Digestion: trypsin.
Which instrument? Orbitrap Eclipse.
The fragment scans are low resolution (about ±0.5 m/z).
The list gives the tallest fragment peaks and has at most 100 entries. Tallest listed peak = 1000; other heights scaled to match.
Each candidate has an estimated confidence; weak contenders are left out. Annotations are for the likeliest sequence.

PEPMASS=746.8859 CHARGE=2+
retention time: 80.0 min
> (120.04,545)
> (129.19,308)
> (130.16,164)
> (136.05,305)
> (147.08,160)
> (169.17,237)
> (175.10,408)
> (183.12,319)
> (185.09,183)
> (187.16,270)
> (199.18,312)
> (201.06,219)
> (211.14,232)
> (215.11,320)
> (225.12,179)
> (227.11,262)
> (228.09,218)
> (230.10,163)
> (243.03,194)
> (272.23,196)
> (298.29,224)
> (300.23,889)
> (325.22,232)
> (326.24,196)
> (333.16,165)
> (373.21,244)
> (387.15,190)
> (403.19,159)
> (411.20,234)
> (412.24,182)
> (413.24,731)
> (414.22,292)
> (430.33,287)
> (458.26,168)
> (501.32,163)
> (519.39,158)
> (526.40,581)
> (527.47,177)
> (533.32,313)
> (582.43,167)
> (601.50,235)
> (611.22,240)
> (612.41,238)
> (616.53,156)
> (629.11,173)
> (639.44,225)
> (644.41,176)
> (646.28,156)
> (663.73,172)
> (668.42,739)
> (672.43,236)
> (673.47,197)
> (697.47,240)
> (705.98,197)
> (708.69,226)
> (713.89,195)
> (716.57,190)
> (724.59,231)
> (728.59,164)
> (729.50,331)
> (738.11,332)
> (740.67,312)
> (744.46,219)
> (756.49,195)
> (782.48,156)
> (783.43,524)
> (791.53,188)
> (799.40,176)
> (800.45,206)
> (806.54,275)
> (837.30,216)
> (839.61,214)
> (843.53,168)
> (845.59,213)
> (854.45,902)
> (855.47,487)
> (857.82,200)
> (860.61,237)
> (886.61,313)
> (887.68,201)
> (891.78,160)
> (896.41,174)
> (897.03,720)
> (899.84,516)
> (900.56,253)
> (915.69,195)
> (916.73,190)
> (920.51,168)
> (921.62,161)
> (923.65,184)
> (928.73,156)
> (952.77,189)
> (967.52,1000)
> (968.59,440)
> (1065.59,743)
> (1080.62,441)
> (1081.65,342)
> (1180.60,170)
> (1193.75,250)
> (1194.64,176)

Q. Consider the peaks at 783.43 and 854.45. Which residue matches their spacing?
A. Spacing 71.02 -> alanine (A), residue mass 71.04.

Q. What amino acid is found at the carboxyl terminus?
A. It is arginine (R).

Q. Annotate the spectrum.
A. 175.10: y1 +R; 611.22: y5; 668.42: y6 +G; 783.43: y7 +D; 854.45: y8 +A; 967.52: y9 +I; 1080.62: y10 +L; 1193.75: y11 +L; 187.16: b2 +DA; 300.23: b3 +I; 413.24: b4 +L; 526.40: b5 +L; 639.44: b6 +I; 169.17: b2-H2O; 272.23: a3 or y2-H2O; 738.11: precursor-H2O^2; 136.05: immonium Y; 527.47: b5 13C; 855.47: y8 13C; 968.59: y9 13C; 1081.65: y10 13C; 1194.64: y11 13C

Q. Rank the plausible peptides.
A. {"DAILLIADGAYSDR": "99%"}

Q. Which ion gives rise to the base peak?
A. You are looking at y9 at m/z 967.52, which corresponds to the last 9 residues (IADGAYSDR), charge 1+.

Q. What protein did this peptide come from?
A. Uncharacterized protein (TGME49_240510, S8GFU2), residues 213 to 226.

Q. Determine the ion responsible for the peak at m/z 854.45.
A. m/z 854.45 represents y8, namely the last 8 residues (ADGAYSDR), charge 1+.